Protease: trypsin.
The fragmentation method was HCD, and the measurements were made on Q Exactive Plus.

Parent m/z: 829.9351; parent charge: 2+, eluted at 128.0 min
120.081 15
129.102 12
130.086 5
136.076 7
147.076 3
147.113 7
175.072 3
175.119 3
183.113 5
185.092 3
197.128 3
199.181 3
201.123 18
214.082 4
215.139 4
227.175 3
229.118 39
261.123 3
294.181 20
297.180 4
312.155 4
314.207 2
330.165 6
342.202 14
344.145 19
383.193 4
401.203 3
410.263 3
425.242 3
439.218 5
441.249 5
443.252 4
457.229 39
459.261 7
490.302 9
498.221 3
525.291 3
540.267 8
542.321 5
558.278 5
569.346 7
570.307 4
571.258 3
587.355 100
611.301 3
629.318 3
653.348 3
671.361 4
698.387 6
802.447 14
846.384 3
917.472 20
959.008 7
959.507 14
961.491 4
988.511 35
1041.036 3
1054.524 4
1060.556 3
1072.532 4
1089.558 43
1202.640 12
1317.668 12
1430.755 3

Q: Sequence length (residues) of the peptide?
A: It contains 15 residues.

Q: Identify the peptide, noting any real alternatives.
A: LDLDLTADSQPPVFK (99%)

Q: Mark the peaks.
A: {"120.081": "Imm-F", "129.102": "y1-H2O", "130.086": "y1-NH3", "147.113": "y1", "197.128": "internal PV", "201.123": "a2", "215.139": "internal LT", "229.118": "b2", "294.181": "y2", "312.155": "internal DLT-H2O", "314.207": "a3", "330.165": "internal DLT", "342.202": "b3", "344.145": "internal DLD", "401.203": "internal DLTA", "439.218": "b4-H2O", "441.249": "internal PPVF", "443.252": "internal LDLT", "457.229": "b4", "490.302": "y4", "587.355": "y5", "653.348": "b6-H2O", "671.361": "b6", "698.387": "y6-NH3", "802.447": "y7", "917.472": "y8", "988.511": "y9", "1089.558": "y10", "1202.640": "y11", "1317.668": "y12", "1430.755": "y13"}

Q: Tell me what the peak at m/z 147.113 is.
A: The peak at m/z 147.113 is the ion y1, which here means the last residue (K), charge 1+.

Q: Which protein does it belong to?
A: Transcription intermediary factor 1-beta (TRIM28, Q13263), residues 493 to 507.

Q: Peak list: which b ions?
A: b2, b3, b4 and b6.

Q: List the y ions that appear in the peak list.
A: y1, y2, y4, y5, y7, y8, y9, y10, y11, y12 and y13.